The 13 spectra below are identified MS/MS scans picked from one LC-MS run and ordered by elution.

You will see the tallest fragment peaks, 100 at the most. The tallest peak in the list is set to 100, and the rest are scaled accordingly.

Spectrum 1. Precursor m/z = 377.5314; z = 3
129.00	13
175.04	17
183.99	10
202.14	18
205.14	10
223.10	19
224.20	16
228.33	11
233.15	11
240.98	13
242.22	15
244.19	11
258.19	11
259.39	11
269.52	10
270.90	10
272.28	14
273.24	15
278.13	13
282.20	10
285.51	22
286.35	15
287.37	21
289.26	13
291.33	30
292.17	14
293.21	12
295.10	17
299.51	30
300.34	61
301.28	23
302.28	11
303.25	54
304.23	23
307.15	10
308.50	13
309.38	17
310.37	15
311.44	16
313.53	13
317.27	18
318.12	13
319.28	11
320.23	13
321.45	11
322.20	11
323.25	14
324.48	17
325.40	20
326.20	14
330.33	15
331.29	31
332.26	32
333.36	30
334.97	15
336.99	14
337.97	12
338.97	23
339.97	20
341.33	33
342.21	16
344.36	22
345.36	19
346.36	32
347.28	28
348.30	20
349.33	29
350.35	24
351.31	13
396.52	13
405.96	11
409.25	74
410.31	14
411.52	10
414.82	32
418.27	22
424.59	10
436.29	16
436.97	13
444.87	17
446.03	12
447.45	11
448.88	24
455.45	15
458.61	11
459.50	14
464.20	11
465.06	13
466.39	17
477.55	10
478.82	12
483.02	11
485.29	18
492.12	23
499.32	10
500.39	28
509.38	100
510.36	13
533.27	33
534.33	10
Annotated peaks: y1+ (175.04), b2+ or b4++ (242.22), y2+ (303.25), b7++ (414.82), y3+ (418.27), y8++ (509.38), y4+ (533.27), y4+ isotope (534.33)
Top hit: LKQLDDDQR [probable]
PTMs: none
Precursor mass error: -0.3 ppm
From protein: Uncharacterized protein (TCDM_02558, V5BLI8)
Taxon: Trypanosoma cruzi
Observed mass: 1129.572 Da
Order not fixed by the main ion series: K2-D5

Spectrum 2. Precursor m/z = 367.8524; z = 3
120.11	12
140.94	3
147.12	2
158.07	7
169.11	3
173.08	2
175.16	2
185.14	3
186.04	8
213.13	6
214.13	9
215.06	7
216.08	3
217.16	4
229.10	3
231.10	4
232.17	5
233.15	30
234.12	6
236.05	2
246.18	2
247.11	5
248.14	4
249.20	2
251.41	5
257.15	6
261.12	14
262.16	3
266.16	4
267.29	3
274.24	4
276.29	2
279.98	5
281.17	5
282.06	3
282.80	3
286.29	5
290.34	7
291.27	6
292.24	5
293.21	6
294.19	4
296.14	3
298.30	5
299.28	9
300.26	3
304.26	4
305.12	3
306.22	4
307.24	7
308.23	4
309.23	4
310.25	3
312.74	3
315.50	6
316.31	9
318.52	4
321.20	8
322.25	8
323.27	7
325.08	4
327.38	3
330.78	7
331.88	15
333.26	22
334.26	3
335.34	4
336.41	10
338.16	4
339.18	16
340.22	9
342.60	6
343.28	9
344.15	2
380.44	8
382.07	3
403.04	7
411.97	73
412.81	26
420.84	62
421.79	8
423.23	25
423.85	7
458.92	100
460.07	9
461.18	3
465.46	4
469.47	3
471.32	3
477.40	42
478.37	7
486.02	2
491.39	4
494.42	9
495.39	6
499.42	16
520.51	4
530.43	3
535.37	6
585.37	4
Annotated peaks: immonium F (120.11), y1+ (175.16), b2+ (186.04), y2-H2O+ (214.13), y2+ (232.17), b3+ (257.15), y7++ (423.23), y8++ (458.92), y9++ (494.42), y5+ (585.37)
Top hit: NAAIFSEHGR [secure]
PTMs: none
Precursor mass error: -0.8 ppm
From protein: Malate dehydrogenase (TCDM_07857, V5BI57)
Taxon: Trypanosoma cruzi
Observed mass: 1100.535 Da
Order not fixed by the main ion series: I4-F5, S6-H8

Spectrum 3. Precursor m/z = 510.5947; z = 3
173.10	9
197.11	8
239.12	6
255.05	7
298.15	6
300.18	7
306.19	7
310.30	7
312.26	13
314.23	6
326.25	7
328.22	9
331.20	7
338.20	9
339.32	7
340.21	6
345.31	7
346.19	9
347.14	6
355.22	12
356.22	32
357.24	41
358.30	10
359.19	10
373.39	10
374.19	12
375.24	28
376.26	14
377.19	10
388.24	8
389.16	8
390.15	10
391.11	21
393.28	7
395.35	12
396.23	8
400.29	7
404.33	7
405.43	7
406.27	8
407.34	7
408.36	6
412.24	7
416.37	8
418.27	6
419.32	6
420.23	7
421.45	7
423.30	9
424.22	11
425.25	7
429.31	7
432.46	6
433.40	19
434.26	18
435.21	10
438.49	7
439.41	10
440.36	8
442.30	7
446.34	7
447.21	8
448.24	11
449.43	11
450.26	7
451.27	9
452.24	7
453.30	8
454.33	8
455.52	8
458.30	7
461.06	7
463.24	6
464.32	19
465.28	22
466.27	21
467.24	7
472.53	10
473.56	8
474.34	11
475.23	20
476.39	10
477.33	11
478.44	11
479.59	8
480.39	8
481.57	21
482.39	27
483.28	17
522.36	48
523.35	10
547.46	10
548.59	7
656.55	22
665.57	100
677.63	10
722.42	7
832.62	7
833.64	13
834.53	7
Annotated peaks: a2+ (173.10), b6++ (312.26), b4+ (357.24), b4+ isotope (358.30), y3+ (375.24), b9++ (448.24), y8++ (454.33), y4+ (522.36), y4+ isotope (523.35), y12++ (665.57), y6+ (722.42)
Top hit: SLGVHEGQSLFAER [secure]
PTMs: none
Precursor mass error: -0.7 ppm
From protein: Thermostable carboxypeptidase 1 (TCDM_03978, V5BMG6)
Taxon: Trypanosoma cruzi
Observed mass: 1528.762 Da
Order not fixed by the main ion series: S1-L2, G3-V4, H5-E6, G7-Q8, A12-R14

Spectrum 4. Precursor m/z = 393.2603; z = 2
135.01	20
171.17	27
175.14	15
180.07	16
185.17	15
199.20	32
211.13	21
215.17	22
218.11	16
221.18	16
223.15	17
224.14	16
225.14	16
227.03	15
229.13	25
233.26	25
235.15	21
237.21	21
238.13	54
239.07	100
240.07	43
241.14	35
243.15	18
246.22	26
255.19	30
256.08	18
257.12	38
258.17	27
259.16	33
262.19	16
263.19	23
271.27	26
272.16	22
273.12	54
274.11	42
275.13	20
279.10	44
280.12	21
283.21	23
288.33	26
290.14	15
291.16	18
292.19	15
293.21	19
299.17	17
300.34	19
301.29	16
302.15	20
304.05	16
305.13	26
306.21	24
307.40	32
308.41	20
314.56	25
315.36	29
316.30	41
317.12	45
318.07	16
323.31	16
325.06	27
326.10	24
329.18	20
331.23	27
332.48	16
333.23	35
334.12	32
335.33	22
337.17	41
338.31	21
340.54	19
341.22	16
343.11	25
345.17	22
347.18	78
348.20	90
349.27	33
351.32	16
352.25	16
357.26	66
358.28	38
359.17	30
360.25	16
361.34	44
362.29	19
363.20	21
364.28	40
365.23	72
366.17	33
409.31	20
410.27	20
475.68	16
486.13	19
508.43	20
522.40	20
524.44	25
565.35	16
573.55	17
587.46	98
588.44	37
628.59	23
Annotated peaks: a2+ (171.17), b2+ (199.20), y2+ (246.22), y3+ (361.34), b5-H2O+ (522.40), y5+ (587.46), y5+ isotope (588.44)
Top hit: VVILDVK [probable]
PTMs: none
Precursor mass error: +0.3 ppm
From protein: Eukaryotic release factor 3 (TCDM_00711, V5BWI6)
Taxon: Trypanosoma cruzi
Observed mass: 784.506 Da
Order not fixed by the main ion series: V6-K7

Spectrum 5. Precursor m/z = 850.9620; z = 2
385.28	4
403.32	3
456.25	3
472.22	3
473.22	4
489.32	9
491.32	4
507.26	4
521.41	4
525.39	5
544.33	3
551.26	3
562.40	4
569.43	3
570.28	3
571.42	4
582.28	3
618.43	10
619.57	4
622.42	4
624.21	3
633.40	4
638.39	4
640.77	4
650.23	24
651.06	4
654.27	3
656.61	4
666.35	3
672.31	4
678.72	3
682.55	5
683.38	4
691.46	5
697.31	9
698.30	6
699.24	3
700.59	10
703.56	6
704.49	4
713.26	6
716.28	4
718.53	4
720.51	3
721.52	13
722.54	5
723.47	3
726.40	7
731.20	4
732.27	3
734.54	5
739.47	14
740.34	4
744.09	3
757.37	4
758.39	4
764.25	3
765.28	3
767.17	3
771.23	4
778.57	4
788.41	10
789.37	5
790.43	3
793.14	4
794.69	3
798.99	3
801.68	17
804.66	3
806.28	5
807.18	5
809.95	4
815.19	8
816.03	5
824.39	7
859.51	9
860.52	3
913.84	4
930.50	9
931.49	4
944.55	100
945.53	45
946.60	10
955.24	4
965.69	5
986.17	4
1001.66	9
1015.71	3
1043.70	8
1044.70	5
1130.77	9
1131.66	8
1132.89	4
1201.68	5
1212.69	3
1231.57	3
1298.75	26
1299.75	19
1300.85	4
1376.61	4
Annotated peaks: b4-H2O+ (385.28), y5+ (491.32), y6-H2O+ (544.33), y6+ (562.40), b6+ (571.42), y7+ (633.40), y14++ (650.23), y15++ (700.59), y8+ (734.54), b8-H2O+ (739.47), b8-H2O+ isotope (740.34), b8+ (757.37), y10+ (944.55), y10+ isotope (945.53), y11+ (1043.70), y11+ isotope (1044.70), y12+ (1130.77), y13+ (1201.68), y14+ (1298.75), y14+ isotope (1299.75)
Top hit: LTSTPASVPLTAAASTGR [secure]
PTMs: none
Precursor mass error: -0.6 ppm
From protein: DM10 domain-containing protein (TCDM_07493, V5B9U3)
Taxon: Trypanosoma cruzi
Observed mass: 1699.909 Da
Order not fixed by the main ion series: L1-S3, P9-L10, A14-R18

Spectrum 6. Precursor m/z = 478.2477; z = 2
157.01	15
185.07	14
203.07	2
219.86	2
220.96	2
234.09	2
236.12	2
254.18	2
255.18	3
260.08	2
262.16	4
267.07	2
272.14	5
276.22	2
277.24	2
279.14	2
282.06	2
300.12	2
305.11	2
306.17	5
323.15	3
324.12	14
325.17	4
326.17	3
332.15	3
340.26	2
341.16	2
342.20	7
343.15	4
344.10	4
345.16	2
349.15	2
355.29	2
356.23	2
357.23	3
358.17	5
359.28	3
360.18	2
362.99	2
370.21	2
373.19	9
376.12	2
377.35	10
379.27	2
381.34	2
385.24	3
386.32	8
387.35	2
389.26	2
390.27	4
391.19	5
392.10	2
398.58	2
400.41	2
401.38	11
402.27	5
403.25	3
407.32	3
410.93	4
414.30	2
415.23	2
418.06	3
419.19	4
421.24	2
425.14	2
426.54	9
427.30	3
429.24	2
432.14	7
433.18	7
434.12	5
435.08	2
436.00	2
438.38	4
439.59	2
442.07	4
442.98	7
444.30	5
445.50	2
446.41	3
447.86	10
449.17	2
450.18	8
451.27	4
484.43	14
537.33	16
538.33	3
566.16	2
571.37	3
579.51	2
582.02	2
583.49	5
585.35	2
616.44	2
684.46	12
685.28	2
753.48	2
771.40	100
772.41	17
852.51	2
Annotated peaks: a2+ (157.01), b2+ (185.07), b3-H2O+ (254.18), b3+ (272.14), y3-NH3+ (373.19), y6-H2O++ (377.35), y6++ (386.32), y3+ (390.27), b4-H2O+ (401.38), b4+ (419.19), y4+ (537.33), y5+ (684.46), y5+ isotope (685.28), y6-H2O+ (753.48), y6+ (771.40), y6+ isotope (772.41)
Top hit: AISFFNEK [secure]
PTMs: none
Precursor mass error: -0.2 ppm
From protein: Probable eukaryotic initiation factor 4A (TCDM_00483, V5BS80)
Taxon: Trypanosoma cruzi
Observed mass: 954.481 Da
Order not fixed by the main ion series: A1-I2, N6-K8

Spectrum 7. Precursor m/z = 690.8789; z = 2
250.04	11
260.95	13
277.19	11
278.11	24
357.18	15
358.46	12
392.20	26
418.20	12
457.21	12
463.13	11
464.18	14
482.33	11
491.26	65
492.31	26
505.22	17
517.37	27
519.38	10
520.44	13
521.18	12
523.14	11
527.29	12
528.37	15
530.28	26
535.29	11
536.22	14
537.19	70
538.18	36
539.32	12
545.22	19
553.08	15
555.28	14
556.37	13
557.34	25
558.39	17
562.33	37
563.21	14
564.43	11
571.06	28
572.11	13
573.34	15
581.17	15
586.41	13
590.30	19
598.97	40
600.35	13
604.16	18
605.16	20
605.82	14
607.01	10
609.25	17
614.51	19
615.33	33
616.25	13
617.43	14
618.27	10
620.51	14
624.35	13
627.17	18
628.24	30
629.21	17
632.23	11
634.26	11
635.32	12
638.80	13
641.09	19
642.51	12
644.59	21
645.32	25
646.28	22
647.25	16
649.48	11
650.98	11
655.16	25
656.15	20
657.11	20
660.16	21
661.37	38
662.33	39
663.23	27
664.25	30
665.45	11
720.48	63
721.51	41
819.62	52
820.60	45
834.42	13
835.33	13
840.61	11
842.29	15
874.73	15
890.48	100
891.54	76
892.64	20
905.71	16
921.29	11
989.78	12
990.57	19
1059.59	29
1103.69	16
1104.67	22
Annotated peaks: b2+ (278.11), b3+ (392.20), b4+ (491.26), b4+ isotope (492.31), b5-NH3+ (545.22), y5+ (557.34), b5+ (562.33), b5+ isotope (563.21), b6+ (661.37), y6+ (720.48), y7+ (819.62), y8+ (890.48), y9+ (989.78), y10+ (1103.69)
Top hit: NYNVAVYPVLTK [secure]
PTMs: none
Precursor mass error: -1.2 ppm
Observed mass: 1379.743 Da
Order not fixed by the main ion series: N1-Y2, P8-K12

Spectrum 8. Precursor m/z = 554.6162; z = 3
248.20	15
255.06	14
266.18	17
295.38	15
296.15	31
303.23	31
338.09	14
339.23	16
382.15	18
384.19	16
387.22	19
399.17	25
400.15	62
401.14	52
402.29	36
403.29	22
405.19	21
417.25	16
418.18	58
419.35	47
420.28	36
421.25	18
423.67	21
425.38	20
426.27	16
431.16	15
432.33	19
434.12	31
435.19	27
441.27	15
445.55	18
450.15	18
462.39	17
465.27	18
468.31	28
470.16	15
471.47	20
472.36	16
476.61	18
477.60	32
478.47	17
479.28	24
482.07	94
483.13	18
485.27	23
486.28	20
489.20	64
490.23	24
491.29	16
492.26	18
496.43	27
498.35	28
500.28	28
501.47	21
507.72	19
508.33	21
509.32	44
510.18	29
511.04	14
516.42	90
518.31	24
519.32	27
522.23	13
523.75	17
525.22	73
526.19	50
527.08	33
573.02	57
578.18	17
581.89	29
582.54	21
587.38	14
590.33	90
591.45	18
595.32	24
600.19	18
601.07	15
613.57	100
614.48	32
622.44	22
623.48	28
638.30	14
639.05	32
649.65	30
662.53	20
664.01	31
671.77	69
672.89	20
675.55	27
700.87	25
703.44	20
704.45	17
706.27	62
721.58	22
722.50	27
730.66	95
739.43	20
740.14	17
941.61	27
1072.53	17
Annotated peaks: y2+ (303.23), b4+ (387.22), y3+ (418.18), y4+ (489.20), y4+ isotope (490.23), b5+ (500.28), y10++ (525.22), y11++ (581.89), b12++ (587.38), y5+ (590.33), y5+ isotope (591.45), b6+ (613.57), b6+ isotope (614.48), y12++ (638.30), y6+ (703.44), y14++ (739.43), b11+ (1072.53)
Top hit: ALDSLLGDSSLTADQR [secure]
PTMs: none
Precursor mass error: -0.0 ppm
Observed mass: 1660.827 Da
Order not fixed by the main ion series: A1-L2, D3-S4, G7-S10, Q15-R16

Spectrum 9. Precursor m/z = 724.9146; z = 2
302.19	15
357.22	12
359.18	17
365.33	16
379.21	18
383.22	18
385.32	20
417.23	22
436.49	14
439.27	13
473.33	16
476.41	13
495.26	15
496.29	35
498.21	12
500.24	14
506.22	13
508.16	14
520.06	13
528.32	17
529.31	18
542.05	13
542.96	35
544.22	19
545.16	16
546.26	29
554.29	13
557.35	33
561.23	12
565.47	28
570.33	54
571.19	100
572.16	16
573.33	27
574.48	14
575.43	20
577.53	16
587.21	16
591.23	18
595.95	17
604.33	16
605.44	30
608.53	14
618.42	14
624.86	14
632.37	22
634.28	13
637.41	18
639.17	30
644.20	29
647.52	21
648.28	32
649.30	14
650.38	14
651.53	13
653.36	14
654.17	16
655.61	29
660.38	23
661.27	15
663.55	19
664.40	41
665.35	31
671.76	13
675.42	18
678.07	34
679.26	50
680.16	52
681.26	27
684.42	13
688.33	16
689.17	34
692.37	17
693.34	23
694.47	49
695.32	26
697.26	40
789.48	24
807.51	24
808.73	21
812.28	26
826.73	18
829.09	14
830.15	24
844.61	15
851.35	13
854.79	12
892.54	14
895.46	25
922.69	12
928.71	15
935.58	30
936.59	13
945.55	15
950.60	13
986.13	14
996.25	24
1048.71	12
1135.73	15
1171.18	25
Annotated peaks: b4-H2O+ (383.22), y3+ (385.32), b5-H2O+ (496.29), y5+ (557.35), y6+ (694.47), y6+ isotope (695.32), y7+ (807.51), b8+ (892.54), y8+ (935.58), y8+ isotope (936.59), y9+ (1048.71), y10+ (1135.73)
Top hit: [Acetyl]-SALSLQLHTALPR [probable]
PTMs: acetylation on the N-terminus
Precursor mass error: -0.0 ppm
From protein: phosphoglycerate mutase (2,3-diphosphoglycerate-independent) (TCDM_05955, V5BM55)
Taxon: Trypanosoma cruzi
Observed mass: 1447.815 Da
Order not fixed by the main ion series: S1-L3, T9-A10, L11-R13

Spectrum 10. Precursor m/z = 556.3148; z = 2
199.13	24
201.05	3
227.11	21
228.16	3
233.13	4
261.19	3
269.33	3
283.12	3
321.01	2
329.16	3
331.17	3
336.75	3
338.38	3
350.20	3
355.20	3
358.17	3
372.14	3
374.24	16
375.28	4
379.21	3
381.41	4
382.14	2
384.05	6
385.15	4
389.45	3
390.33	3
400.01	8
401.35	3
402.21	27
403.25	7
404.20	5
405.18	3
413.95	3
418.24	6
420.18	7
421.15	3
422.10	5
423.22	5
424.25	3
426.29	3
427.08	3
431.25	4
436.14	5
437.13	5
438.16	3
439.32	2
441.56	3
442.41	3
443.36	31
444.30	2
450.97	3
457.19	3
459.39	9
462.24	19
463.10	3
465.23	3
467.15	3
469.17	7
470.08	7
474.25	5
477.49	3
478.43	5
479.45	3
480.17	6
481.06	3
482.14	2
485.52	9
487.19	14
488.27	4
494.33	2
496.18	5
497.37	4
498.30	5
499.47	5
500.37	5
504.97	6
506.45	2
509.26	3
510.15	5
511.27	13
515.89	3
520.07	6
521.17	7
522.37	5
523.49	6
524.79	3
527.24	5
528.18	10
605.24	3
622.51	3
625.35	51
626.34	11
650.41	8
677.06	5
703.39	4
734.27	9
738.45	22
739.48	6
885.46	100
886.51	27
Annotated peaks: a2+ (199.13), b2+ (227.11), b3+ (374.24), b3+ isotope (375.28), y7++ (443.36), y4+ (462.24), y4+ isotope (463.10), b4+ (487.19), b4+ isotope (488.27), y5+ (625.35), y5+ isotope (626.34), b5+ (650.41), y6+ (738.45), y6+ isotope (739.48), y7+ (885.46), y7+ isotope (886.51)
Top hit: LIFLYPMSK [secure]
PTMs: none
Precursor mass error: +0.3 ppm
From protein: Amidinotransferase (TCDM_02841, V5B5E2)
Taxon: Trypanosoma cruzi
Observed mass: 1110.615 Da
Order not fixed by the main ion series: P6-K9

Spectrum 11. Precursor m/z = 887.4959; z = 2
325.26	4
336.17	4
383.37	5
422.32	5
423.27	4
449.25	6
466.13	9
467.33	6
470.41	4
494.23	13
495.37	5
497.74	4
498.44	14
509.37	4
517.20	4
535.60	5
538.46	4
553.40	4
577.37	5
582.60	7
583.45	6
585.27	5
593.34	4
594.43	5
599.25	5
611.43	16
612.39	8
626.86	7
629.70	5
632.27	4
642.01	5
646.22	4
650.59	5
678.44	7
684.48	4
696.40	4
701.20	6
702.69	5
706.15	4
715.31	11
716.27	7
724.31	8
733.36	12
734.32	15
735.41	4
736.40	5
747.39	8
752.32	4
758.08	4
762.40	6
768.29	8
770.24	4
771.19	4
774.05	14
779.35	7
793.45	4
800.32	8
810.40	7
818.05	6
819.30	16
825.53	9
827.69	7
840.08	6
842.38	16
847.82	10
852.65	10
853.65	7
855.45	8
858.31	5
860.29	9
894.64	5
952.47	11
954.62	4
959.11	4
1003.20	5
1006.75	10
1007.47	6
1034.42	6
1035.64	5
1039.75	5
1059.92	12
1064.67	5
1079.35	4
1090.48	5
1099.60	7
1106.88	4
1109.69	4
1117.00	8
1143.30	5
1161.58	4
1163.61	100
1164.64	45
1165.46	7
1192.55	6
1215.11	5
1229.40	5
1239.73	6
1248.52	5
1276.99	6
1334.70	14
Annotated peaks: y3+ (422.32), a5+ (470.41), b5+ (498.44), b6-H2O+ (593.34), b6+ (611.43), b6+ isotope (612.39), y7+ (894.64), y10+ (1163.61), y10+ isotope (1164.64), b12+ (1239.73), b13-H2O+ (1334.70)
Top hit: LDVIGLPGDM[Oxidation]VLLFQK [probable]
PTMs: oxidation on M10
Precursor mass error: +1.5 ppm
From protein: Heat shock protein (TCDM_05266, V5DFF3)
Taxon: Trypanosoma cruzi
Observed mass: 1772.977 Da
Order not fixed by the main ion series: L1-G5, P7-D9, M10-L12, F14-K16

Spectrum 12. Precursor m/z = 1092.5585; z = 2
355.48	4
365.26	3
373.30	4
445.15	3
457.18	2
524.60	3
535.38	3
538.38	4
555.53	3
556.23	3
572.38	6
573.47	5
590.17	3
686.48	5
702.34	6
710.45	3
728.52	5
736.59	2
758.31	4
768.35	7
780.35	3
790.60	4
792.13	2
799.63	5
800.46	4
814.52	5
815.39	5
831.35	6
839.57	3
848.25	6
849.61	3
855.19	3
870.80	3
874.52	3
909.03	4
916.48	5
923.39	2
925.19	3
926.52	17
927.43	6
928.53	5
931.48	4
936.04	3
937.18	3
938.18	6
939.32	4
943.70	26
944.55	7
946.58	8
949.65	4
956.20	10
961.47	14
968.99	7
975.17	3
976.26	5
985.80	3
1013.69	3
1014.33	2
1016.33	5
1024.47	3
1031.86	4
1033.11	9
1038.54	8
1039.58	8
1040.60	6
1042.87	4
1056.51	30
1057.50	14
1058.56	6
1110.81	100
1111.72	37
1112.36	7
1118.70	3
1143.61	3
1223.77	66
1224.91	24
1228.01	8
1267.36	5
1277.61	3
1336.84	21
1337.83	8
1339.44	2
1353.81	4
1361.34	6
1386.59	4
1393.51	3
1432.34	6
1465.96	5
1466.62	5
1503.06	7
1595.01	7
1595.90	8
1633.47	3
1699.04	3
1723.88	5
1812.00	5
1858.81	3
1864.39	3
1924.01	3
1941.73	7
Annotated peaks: y3+ (373.30), b5-H2O+ (572.38), y6+ (686.48), b6-NH3+ (702.34), y7+ (799.63), b7-NH3+ (831.35), b8+ (961.47), y9+ (1013.69), b9-H2O+ (1056.51), y10+ (1110.81), y10+ isotope (1111.72), a10+ (1143.61), y11+ (1223.77), y11+ isotope (1224.91), y12+ (1336.84), y12+ isotope (1337.83), y13+ (1465.96), y14+ (1595.01), y14+ isotope (1595.90), b16+ (1812.00), b17-NH3+ (1924.01)
Top hit: SMQNEEEILPDVITVLEPK [secure]
PTMs: none
Precursor mass error: -0.3 ppm
From protein: 40S ribosomal protein S3 (C3747_193g64, A0A2V2X1A2)
Taxon: Trypanosoma cruzi
Observed mass: 2183.102 Da
Order not fixed by the main ion series: S1-E5, D11-V12, T14-L16, E17-K19

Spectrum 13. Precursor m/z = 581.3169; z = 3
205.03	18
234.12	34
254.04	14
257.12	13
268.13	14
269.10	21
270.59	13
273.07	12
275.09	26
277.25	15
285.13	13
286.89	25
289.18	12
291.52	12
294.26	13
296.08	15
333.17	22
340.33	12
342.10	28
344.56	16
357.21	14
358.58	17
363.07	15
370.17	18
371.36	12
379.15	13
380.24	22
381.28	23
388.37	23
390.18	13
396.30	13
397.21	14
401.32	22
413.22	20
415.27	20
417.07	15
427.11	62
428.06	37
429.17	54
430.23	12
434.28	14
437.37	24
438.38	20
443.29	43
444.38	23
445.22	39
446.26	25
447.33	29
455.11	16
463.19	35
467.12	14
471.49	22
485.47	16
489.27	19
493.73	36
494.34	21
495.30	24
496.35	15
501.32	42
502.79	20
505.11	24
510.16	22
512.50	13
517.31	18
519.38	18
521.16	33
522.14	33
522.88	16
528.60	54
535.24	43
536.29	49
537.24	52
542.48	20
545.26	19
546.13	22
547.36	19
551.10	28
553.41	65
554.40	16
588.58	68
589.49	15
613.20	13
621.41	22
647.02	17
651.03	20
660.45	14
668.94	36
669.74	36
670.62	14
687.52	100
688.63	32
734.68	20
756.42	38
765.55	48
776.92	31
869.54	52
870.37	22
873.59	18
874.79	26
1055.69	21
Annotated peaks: y3+ (388.37), y7++ (437.37), b4+ (443.29), y8++ (493.73), y4+ (501.32), b9++ (528.60), y5+ (588.58), y5+ isotope (589.49), b11++ (621.41), b12-H2O++ (668.94), y6+ (687.52), y6+ isotope (688.63), b13++ (734.68), b7+ (756.42), y13++ (765.55), b8+ (869.54), b8+ isotope (870.37), y7+ (873.59)
Top hit: VLDDPSELWVSLLQK [secure]
PTMs: none
Precursor mass error: -0.5 ppm
From protein: Cytoskeleton-associated protein CAP5.5 (TCDM_05540, V5DES7)
Taxon: Trypanosoma cruzi
Observed mass: 1740.929 Da
Order not fixed by the main ion series: V1-L2, P5-E7, Q14-K15

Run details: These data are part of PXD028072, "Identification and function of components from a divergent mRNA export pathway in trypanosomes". The biological source of the sample is Trypanosoma cruzi Dm28c. The sample: strain: Dm28c; genotype: wild type. The protease used was trypsin. The instrument used was LTQ Orbitrap XL ETD. MS2 resolution: low (0.5 m/z tolerance).